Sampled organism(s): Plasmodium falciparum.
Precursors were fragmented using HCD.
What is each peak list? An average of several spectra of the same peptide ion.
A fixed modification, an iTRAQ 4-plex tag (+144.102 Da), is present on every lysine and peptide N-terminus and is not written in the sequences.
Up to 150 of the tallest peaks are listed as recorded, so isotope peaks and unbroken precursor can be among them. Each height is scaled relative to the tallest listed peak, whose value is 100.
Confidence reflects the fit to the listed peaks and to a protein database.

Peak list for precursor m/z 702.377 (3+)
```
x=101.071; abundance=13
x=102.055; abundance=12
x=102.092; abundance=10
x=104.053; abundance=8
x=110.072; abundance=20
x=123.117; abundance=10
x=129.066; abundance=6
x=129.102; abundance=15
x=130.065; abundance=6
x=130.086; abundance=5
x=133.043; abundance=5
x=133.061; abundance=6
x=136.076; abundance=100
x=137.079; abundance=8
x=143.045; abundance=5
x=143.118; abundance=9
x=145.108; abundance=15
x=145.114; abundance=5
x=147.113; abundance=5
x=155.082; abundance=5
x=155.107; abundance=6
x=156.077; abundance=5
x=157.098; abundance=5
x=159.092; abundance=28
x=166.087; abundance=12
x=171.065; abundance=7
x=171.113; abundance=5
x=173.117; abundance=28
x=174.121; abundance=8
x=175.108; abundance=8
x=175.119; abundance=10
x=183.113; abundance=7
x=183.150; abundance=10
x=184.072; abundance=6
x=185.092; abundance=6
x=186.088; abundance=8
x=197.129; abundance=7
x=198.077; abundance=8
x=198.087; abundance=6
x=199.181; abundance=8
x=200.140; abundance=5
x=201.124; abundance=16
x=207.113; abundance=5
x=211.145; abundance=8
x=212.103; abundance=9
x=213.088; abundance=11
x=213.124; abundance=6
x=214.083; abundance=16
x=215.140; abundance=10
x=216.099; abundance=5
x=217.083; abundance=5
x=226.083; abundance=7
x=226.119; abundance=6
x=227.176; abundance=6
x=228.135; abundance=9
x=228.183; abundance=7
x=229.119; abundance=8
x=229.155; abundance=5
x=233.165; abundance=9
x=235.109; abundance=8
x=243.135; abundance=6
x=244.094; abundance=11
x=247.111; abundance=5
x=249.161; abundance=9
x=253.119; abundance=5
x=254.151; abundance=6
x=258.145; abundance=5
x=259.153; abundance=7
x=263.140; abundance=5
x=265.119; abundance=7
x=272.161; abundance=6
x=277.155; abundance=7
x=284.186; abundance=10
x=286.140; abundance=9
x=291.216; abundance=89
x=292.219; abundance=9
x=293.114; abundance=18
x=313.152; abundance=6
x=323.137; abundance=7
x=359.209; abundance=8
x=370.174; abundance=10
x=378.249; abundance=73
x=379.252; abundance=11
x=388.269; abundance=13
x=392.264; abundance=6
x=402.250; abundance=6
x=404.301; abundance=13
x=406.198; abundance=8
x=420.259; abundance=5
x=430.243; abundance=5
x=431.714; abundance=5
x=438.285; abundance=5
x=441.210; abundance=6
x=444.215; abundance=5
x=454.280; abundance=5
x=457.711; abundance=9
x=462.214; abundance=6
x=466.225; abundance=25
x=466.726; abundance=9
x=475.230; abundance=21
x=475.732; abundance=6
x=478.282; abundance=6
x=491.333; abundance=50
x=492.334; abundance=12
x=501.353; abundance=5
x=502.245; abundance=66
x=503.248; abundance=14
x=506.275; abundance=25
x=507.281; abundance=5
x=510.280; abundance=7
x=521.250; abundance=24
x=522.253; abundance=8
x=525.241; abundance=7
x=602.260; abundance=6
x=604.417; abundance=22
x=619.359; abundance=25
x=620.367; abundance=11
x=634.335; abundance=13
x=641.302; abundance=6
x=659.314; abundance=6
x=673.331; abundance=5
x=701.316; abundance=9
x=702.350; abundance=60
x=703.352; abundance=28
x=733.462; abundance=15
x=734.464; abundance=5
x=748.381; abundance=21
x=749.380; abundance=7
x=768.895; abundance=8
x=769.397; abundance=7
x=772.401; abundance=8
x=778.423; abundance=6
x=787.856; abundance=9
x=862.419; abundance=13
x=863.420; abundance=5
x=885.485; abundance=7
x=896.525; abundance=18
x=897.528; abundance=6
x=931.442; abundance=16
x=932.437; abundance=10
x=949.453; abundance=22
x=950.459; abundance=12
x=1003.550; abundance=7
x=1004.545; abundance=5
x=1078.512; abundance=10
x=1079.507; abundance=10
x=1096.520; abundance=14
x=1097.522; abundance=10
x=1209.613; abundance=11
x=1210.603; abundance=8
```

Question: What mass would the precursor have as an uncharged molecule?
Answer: The m/z less the proton mass (1.00728), all multiplied by 3, is 2104.109 Da.

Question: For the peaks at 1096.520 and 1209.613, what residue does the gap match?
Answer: Subtraction gives 113.093, which matches the residue mass of leucine or isoleucine (L/I) (113.084).

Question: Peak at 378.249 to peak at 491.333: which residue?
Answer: The gap amounts to 113.084; the matching residue is leucine or isoleucine (L/I) at residue mass 113.084.

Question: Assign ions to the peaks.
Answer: y1 +K at 291.216, y2 +S at 378.249, y3 +I at 491.333, y4 +I at 604.417, y5 +E at 733.462, y6 +Y at 896.525, b1 +N at 259.153, b3 +FD at 521.250, b4 +L at 634.335, b5 +N at 748.381, b6 +N at 862.419, b7 +S at 949.453, b8 +F at 1096.520, b9 +L at 1209.613, b7-H2O at 931.442, b8-H2O at 1078.512, int(LYE) at 406.198, immonium E at 102.055, immonium Y at 136.076, tag ion at 145.108, immonium Y M+1 at 137.079, y1 M+1 at 292.219, y2 M+1 at 379.252, y3 M+1 at 492.334, b3 M+1 at 522.253, y5 M+1 at 734.464, b5 M+1 at 749.380, b6 M+1 at 863.420, y6 M+1 at 897.528, b7-H2O M+1 at 932.437, b7 M+1 at 950.459, b8-H2O M+1 at 1079.507, b8 M+1 at 1097.522, b9 M+1 at 1210.603

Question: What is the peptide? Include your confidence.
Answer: NFDLNNSFLYEIISK (prob. 99%)

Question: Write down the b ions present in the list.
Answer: b1, b3, b4, b5, b6, b7, b8 and b9.